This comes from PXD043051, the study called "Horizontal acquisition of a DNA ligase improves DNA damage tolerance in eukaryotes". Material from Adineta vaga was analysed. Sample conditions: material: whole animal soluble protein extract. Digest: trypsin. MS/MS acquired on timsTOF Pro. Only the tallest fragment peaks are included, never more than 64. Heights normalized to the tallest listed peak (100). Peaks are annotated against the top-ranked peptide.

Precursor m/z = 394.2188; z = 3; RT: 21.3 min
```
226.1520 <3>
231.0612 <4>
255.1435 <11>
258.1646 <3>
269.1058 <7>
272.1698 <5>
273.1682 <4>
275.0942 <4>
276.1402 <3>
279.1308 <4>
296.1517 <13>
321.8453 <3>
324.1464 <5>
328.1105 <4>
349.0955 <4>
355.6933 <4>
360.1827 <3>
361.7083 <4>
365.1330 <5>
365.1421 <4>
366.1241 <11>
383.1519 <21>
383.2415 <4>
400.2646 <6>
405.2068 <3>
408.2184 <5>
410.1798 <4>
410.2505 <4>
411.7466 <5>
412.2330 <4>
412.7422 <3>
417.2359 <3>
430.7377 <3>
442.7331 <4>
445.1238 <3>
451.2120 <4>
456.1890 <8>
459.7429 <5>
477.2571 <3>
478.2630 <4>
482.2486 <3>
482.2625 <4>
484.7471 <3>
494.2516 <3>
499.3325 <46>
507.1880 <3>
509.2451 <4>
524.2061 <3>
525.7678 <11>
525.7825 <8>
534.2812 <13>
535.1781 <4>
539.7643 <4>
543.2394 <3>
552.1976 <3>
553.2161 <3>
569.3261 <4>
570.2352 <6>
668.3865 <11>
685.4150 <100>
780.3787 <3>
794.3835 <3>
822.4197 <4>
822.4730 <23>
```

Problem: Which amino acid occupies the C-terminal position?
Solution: Residue: arginine (R).

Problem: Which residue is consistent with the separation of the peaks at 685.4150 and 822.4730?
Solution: The gap amounts to 137.0580; the matching residue is histidine (H) at residue mass 137.0589.

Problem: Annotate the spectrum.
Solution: 272.1698 y2+ +PR; 400.2646 y3+ +K; 499.3325 y4+ +V; 685.4150 y5+ +W; 822.4730 y6+ +H; 411.7466 y6++; 477.2571 y7++ +M; 534.2812 y8++ +N; 255.1435 y2-NH3+; 383.2415 y3-NH3+; 668.3865 y5-NH3+; 525.7678 y8-NH3++; 226.1520 internal-KP; 269.1058 internal-MH; 296.1517 internal-HW-CO; 324.1464 internal-HW

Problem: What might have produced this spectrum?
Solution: LNMHWVKPR - 99%